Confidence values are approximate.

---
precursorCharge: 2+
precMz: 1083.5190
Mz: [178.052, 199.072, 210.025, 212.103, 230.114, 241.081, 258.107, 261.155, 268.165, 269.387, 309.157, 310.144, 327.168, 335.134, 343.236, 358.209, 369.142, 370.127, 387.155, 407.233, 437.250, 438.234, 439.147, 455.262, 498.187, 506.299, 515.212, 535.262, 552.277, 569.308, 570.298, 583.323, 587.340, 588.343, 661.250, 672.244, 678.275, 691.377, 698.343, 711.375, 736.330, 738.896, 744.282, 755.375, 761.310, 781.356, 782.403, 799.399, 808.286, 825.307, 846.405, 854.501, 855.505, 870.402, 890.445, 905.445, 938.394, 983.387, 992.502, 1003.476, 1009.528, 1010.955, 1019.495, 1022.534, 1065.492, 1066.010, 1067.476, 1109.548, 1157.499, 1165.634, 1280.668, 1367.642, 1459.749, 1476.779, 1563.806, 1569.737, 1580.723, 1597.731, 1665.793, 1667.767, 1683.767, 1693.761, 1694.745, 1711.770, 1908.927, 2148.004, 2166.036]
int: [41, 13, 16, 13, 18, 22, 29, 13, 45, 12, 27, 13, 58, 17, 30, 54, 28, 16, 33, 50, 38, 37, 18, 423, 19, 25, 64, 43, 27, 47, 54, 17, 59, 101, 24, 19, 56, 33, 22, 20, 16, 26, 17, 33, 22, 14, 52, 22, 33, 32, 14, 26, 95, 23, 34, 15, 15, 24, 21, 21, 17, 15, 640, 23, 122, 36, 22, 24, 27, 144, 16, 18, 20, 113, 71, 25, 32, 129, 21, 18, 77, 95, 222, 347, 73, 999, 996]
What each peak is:
212.103	internal-NP
230.114	a2
241.081	b2-NH3
258.107	b2
261.155	y2
309.157	internal-NPP
358.209	y3
369.142	b3-H2O
370.127	b3-NH3
387.155	b3
437.250	y4-H2O
438.234	y4-NH3
455.262	y4
552.277	y5-NH3
569.308	y5
583.323	y10++
672.244	b6-H2O
698.343	y6
738.896	y13++
782.403	y14++
799.399	y7
890.445	y16++
983.387	b9-H2O
992.502	y9-NH3
1009.528	y9
1019.495	y18++
1157.499	b10
1165.634	y10
1280.668	y11
1367.642	b12
1459.749	y13-NH3
1476.779	y13
1563.806	y14
1569.737	a14
1580.723	b14-NH3
1597.731	b14
1693.761	b15-H2O
1694.745	b15-NH3
1711.770	b15
1908.927	y17
2166.036	prec
Call: QEESESPVDRPLTENPPNK
P(correct): 99%
PTMs: none
Theoretical neutral mass: 2165.0237 Da
Intensity explained: 61%
Bonds covered: 14 of 18
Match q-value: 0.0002
Taxon: Mus musculus
Order not shown by the fragments: S4-E5, P7-V8, P11-L12, N18-K19

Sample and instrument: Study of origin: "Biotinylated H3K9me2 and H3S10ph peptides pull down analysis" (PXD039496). The origin of the sample is Mus musculus. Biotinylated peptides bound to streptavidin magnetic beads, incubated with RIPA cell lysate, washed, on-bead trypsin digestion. Digestion protease: trypsin. The mass spectrometer used for acquisition was Orbitrap Fusion Lumos. Charge deconvolution was applied to those fragments whose charge was readable.